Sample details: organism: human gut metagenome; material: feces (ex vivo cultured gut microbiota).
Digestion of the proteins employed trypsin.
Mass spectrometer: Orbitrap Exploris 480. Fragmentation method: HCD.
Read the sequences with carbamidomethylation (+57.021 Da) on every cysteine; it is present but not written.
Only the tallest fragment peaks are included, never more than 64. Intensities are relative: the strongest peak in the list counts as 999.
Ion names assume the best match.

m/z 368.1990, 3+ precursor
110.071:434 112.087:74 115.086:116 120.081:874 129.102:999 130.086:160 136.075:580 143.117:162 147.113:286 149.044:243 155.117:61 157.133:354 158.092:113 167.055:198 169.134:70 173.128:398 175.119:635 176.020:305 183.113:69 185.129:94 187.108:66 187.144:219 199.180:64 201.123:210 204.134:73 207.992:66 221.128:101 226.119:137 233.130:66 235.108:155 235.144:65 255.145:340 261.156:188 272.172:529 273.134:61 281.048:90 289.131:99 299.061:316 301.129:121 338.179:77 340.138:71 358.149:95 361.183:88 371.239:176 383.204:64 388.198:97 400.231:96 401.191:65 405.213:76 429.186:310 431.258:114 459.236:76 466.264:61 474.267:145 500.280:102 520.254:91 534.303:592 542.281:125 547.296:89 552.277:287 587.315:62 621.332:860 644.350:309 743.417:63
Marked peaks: imm R-NH3 (112.087), imm F (120.081), y1-NH3 (158.092), y1 (175.119), y2-NH3 (255.145), y2 (272.172), y3-NH3 (383.204), int CKV (388.198), y3 (400.231), b4 (459.236), y4 (547.296), y5 (644.350), y6 (743.417)
Shortlist: {"ACKVPFQPR": "secure, 99%"}
Modified residues: only the fixed ones
Formula: C49H79N15O12S
Cleavages seen: 6 of 8
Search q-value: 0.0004
Precursor neutral mass: 1101.575 Da
Order not fixed by the main ion series: A1-K3